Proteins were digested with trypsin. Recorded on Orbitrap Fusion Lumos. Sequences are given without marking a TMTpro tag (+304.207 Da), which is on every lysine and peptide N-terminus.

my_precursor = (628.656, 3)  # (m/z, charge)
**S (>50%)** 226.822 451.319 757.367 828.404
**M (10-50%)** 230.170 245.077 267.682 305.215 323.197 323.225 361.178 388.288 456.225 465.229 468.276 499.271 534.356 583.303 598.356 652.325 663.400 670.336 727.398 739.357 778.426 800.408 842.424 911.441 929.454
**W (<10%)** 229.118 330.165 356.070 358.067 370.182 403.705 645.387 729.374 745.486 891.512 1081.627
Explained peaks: y1+ 451.319; b5+ 828.404; b4+ 757.367; b6-H2O+ 911.441; b4-H2O+ 739.357; y2-CH4SO+ 534.356; b3+ 670.336; y2+ 598.356; y4-CH4SO+ 778.426; b2+ 583.303; b6+ 929.454; y4+ 842.424; y3+ 727.398; intact tag 305.215; y3-CH4SO+ 663.400; b3-H2O+ 652.325; b1+ 468.276; a5+ 800.408; internal DE 245.077; y5-CH4SO+ 891.512; a4+ 729.374; internal TLD 330.165; internal LD 229.118
Putative peptide: YDSSATLDEM[Oxidation]K, near certain
Elemental formula: C68[13C]14H132N14[15N]4O29S
Theoretical neutral mass: 1882.9479 Da
Matched intensity: 68%
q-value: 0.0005
Neutral mass: 1882.946 Da
Order taken from the database: none